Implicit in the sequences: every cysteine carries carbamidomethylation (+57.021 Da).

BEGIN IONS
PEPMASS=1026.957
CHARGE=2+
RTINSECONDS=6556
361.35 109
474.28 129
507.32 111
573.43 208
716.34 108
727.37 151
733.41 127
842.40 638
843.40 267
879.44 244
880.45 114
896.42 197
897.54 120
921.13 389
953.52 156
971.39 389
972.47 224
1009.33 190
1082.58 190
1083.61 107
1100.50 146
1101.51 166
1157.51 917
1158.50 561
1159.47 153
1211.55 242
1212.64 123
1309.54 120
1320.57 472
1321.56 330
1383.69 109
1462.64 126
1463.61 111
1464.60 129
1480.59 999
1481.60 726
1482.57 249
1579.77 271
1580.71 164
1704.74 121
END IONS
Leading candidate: VINFVCYGEEN(deam)GYSAMAK
Chance of being right: 0.99
PTMs: deamidation on N11
Monoisotopic mass: 2051.8969 Da
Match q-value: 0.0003
Precursor neutral mass: 2051.899 Da
Explained peaks: b4 = 474.28 | y5 = 507.32 | b5 = 573.43 | b6-NH3 = 716.34 | y7 = 727.37 | b6 = 733.41 | y8 = 842.40 | y8 isotope = 843.40 | b7-NH3 = 879.44 | b7-NH3 isotope = 880.45 | b7 = 896.42 | b7 isotope = 897.54 | y16++ = 921.13 | b8 = 953.52 | y9 = 971.39 | y9 isotope = 972.47 | b9 = 1082.58 | b9 isotope = 1083.61 | y10 = 1100.50 | y11 = 1157.51 | y11 isotope = 1158.50 | b10 = 1211.55 | b10 isotope = 1212.64 | b11-NH3 = 1309.54 | y12 = 1320.57 | y12 isotope = 1321.56 | b12 = 1383.69 | y13-H2O = 1462.64 | y13 = 1480.59 | y13 isotope = 1481.60 | y14 = 1579.77 | y14 isotope = 1580.71 | b15 = 1704.74

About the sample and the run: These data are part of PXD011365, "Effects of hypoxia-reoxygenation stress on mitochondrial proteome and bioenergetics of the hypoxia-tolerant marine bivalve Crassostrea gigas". Sample origin: Magallana gigas. Recorded for this sample: material: gill mitochondria; extract: phosphoprotein-enriched mitochondrial proteins. For digestion, trypsin was used. Fragmentation: CID. Expect fragment mass errors of up to 0.5 m/z.